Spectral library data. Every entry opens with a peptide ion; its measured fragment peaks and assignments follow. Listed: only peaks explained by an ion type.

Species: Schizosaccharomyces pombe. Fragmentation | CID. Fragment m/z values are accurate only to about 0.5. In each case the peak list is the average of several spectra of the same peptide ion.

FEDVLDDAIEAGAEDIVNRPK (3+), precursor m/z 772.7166
    add_peak(1020.50, 100) <y19^2>
    add_peak(913.70, 84) <y17^2>
    add_peak(857.10, 52) <y16^2>
    add_peak(963.10, 17) <y18^2>
    add_peak(799.70, 11) <y15^2>
    add_peak(392.20, 7) <b3>
    add_peak(277.10, 6) <b2>
    add_peak(463.20, 6) <a4>
    add_peak(741.90, 5) <y14^2>
    add_peak(706.70, 5) <y13^2>
    add_peak(1085.10, 5) <y20^2>
    add_peak(491.20, 4) <b4>
    add_peak(604.30, 4) <b5>
    add_peak(249.20, 4) <a2>
    add_peak(1023.60, 3) <y9-H2O>
    add_peak(719.30, 3) <b6>
    add_peak(393.30, 1) <b3 13C>
Assignment confidence: firm, 99%

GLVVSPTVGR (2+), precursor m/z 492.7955
    add_peak(616.40, 100) <y6>
    add_peak(715.50, 76) <y7>
    add_peak(484.00, 70) <precursor-H2O^2>
    add_peak(529.30, 44) <y5>
    add_peak(456.30, 39) <b5>
    add_peak(407.80, 38) <y8^2>
    add_peak(369.20, 28) <b4>
    add_peak(270.20, 21) <b3>
    add_peak(341.20, 13) <a4>
    add_peak(457.10, 12) <b5 13C>
    add_peak(171.10, 5) <b2>
    add_peak(432.30, 5) <y4>
    add_peak(716.50, 5) <y7 13C>
Assignment confidence: firm, 99%